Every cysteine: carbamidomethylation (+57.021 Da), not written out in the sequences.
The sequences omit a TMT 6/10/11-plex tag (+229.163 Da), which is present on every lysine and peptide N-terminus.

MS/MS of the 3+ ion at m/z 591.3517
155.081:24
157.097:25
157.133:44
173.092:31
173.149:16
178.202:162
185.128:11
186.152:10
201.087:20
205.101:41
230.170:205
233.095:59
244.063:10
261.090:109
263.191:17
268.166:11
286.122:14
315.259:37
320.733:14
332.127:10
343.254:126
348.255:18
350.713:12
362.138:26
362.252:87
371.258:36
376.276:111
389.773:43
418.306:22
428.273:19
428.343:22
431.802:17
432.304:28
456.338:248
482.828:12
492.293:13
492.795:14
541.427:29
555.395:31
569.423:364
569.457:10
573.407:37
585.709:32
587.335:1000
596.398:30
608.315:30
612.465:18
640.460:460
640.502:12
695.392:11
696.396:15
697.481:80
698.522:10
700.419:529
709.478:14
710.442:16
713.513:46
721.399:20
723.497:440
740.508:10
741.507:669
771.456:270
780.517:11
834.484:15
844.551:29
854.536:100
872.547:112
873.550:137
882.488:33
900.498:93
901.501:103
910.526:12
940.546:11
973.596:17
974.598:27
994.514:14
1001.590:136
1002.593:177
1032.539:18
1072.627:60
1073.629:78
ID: LLLATMEALN[Ammonia-loss]GGK (0.70)
Interpreted peaks: 155.08: AT-H2O internal; 157.13: LA-CO internal; 173.09: AT internal; 185.13: LA internal; 201.09: EA internal; 205.10: TM-CO internal; 230.17: cleaved tag; 233.10: TM internal; 261.09: ME internal; 315.26: a1; 332.13: MEA internal; 343.25: b1; 350.71: y5²⁺; 362.14: TME internal; 376.28: y1; 428.34: a2; 456.34: b2; 541.43: a3; 569.42: b3; 587.34: y4; 612.47: a4; 640.46: b4; 700.42: y5; 713.51: a5; 723.50: b5-H2O; 741.51: b5; 771.46: y6; 844.55: a6; 854.54: b6-H2O; 872.55: b6; 882.49: y7-H2O; 900.50: y7; 901.50: y7 M+1; 973.60: a7; 1001.59: b7; 1072.63: b8; 1073.63: b8 M+1

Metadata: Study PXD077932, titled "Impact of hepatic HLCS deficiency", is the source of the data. The sample derives from Mus musculus. Proteins were digested with trypsin. For these measurements the instrument was Orbitrap Fusion Lumos and fragmentation was done by HCD.